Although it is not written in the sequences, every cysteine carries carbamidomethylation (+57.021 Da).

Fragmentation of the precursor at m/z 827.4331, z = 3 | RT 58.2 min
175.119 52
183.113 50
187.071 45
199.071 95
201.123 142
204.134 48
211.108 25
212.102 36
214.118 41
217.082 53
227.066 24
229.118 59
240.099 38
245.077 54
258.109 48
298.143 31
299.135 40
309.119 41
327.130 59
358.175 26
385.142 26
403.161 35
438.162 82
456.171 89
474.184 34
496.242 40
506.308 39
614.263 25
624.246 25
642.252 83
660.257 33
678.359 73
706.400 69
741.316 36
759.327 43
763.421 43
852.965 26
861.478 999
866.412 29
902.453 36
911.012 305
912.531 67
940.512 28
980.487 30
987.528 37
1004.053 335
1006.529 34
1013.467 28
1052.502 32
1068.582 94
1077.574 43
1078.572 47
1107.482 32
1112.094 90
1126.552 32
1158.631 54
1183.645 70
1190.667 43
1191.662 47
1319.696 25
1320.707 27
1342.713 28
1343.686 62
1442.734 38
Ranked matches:
- EGASEWVPVNPRPVMVTQQTVR | strong
Formula: C108H174N32O33S
Explained intensity: 69%
Bonds covered: 10 of 21
Species: Mus musculus
Precursor neutral mass: 2479.277 Da
Fragment annotation: 861.478 is y15++ | 1004.053 is y17++ | 911.012 is y16++ | 201.123 is int VT | 199.071 is int SE-H2O | 1068.582 is y18++ | 1112.094 is y19++ | 456.171 is b5-H2O | 642.252 is b6-H2O | 706.400 is y12++ | 327.130 is b4-H2O | 1158.631 is y10 | 217.082 is int SE | 175.119 is y1 | 183.113 is int VT-H2O | 258.109 is b3 | 187.071 is b2 | 763.421 is y13++ | 759.327 is b7 | 214.118 is int VN | 240.099 is b3-H2O | 741.316 is b7-H2O | 212.102 is int NP | 403.161 is int SEW | 474.184 is b5 | 660.257 is b6 | 980.487 is b18-H2O++ | 358.175 is int TQQ | 852.965 is y15-NH3++

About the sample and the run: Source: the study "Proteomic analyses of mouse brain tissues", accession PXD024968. Sample species: Mus musculus. The enzyme used for digestion was trypsin. Which instrument and fragmentation? Q Exactive HF and HCD.